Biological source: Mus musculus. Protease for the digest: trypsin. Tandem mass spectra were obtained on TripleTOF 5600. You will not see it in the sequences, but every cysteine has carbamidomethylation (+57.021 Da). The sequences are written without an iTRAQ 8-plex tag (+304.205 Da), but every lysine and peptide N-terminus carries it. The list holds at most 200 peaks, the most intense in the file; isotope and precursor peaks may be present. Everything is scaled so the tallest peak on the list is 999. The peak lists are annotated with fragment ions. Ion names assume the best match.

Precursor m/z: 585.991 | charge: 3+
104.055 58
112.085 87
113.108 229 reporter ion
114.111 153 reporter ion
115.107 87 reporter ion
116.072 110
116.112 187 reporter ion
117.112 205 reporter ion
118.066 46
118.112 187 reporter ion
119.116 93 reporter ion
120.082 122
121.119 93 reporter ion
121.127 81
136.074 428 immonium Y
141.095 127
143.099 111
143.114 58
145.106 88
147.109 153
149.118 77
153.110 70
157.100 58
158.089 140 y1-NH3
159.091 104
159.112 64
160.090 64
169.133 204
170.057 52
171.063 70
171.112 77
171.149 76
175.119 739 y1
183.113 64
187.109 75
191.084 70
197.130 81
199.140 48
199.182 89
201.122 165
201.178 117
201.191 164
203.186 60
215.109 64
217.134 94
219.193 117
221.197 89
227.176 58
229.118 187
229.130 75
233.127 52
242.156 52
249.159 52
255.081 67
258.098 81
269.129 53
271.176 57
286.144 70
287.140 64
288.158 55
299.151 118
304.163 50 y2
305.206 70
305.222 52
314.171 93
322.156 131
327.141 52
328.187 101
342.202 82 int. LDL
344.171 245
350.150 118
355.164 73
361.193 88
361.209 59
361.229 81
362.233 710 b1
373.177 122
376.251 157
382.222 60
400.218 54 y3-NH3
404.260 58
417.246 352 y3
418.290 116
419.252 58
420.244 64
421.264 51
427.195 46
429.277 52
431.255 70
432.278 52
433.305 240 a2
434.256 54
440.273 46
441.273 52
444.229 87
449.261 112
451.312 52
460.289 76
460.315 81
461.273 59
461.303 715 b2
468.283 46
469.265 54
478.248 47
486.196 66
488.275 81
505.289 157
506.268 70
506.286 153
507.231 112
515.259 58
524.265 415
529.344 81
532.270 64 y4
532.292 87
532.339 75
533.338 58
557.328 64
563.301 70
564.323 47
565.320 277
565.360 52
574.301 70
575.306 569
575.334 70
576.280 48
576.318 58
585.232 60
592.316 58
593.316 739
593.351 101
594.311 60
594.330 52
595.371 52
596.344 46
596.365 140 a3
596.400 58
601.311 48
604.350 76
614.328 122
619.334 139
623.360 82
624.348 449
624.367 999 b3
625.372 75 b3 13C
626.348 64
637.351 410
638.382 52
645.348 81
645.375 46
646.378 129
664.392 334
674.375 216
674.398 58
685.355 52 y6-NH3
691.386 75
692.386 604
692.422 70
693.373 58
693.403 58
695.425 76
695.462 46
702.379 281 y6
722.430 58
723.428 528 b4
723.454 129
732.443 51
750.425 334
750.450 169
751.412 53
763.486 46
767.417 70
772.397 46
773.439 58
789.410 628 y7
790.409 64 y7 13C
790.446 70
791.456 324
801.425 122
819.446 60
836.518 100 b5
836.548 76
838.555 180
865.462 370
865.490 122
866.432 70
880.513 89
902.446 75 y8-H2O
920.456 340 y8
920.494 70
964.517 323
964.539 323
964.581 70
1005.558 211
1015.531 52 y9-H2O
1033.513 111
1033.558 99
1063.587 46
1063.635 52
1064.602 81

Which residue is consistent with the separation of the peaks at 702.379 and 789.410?
The distance between the peaks is 87.031, which fits the residue mass of serine (S), 87.032.

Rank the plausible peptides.
GVYVLMSGLDLER
Probability correct: 99%
Probably co-isolated: GSGSVVVDLLYWR, 3+, precursor 585.66. Ions: b3 506.286, y3 524.265, b4 593.316, b5 692.386, y5 750.425, b6 791.456, y6 865.462, b8 1005.558, y8 1063.587